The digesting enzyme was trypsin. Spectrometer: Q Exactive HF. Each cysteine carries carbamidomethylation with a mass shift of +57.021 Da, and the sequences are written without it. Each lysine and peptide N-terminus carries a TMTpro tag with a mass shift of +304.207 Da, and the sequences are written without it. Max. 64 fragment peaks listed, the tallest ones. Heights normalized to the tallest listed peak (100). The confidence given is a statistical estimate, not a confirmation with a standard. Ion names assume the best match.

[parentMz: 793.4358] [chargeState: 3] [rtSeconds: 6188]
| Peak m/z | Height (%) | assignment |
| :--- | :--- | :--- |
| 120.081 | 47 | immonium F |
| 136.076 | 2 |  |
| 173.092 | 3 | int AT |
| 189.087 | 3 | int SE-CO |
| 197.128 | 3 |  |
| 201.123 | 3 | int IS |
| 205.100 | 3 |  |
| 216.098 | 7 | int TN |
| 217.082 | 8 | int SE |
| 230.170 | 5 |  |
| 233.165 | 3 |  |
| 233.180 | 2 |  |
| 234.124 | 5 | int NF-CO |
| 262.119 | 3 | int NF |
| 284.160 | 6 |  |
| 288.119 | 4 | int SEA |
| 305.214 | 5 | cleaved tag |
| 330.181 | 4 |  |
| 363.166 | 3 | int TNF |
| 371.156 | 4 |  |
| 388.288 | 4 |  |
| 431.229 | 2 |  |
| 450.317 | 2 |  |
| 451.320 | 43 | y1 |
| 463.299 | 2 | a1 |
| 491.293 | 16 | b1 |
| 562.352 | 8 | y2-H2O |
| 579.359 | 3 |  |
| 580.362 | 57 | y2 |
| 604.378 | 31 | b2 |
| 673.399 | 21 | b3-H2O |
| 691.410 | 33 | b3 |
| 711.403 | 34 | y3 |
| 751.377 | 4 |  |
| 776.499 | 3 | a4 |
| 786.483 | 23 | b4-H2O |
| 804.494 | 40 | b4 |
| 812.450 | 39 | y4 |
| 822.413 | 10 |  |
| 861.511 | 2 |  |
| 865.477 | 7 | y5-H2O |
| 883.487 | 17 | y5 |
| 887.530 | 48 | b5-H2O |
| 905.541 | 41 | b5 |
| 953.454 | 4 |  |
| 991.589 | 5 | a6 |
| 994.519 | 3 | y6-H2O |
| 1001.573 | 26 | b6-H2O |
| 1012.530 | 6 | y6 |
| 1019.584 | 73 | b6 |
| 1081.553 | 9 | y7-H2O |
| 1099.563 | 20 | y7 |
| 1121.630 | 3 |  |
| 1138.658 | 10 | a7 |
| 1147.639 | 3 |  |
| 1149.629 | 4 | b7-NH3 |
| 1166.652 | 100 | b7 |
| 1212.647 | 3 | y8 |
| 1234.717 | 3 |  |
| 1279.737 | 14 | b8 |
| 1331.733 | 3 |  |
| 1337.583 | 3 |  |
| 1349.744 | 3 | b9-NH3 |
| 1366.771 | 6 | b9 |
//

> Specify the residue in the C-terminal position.
Lysine [K].

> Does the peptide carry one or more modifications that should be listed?
None to report.

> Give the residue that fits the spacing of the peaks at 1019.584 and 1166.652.
It works out to 147.068, which fits phenylalanine (F) (residue mass 147.068).

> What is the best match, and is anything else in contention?
WISLTNFISEATMEK
Assignment confidence: near certain

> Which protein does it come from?
Protein AAR2 homolog (Aar2, A0A0G2K0P7), residues 169 to 183.